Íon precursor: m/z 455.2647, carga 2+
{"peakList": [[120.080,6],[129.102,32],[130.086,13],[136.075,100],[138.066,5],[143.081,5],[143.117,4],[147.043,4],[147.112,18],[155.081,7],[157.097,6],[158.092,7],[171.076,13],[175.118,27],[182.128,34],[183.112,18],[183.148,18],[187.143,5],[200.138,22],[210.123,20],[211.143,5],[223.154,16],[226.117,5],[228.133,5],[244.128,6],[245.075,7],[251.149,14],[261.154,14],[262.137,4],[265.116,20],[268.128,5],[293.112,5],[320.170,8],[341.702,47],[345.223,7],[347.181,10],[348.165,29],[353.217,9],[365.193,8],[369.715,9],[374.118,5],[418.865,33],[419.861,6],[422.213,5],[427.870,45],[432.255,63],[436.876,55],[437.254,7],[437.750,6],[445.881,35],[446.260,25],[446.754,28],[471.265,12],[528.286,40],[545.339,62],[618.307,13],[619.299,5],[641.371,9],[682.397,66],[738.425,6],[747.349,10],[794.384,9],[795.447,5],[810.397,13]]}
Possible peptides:
1. QVHISGIR | 0.99
Modified residues: none | Monoisotopic mass: 908.5192 Da | Error: -4.8 ppm | Matched intensity: 37% | Bonds covered: 5 of 7 | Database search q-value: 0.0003 | From protein: Myomesin-1 (Myom1, Q62234) | Residues: 156-163 | Taxon: Mus musculus | Measured neutral mass: 908.515 Da | Residues whose order the peaks leave open: Q1-V2, G6-I7
Peak annotations: y1-NH3 158.09; y1 175.12; a2 200.14; b2-H2O 210.12; b2 228.13; y6++ 341.70; y3 345.22; b3-H2O 347.18; b3-NH3 348.17; b3 365.19; y4 432.26; parent-H2O++ 446.26; parent-NH3++ 446.75; y5 545.34; y6 682.40

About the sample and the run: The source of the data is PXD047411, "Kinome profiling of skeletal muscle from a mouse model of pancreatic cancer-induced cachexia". Derived from Mus musculus. Quadriceps lysate (1 mg protein) enriched on multiplexed kinase inhibitor beads, then reduced, alkylated and digested with trypsin; C18 cleanup; nanoLC C18 120-min gradient; Orbitrap data-dependent acquisition with HCD. Conditions of this sample: strain: C57BL/6J; material: quadriceps muscle; extract: multiplexed kinase inhibitor bead enrichment. Protease: trypsin. The fragmentation method was HCD, and the measurements were made on Q Exactive HF.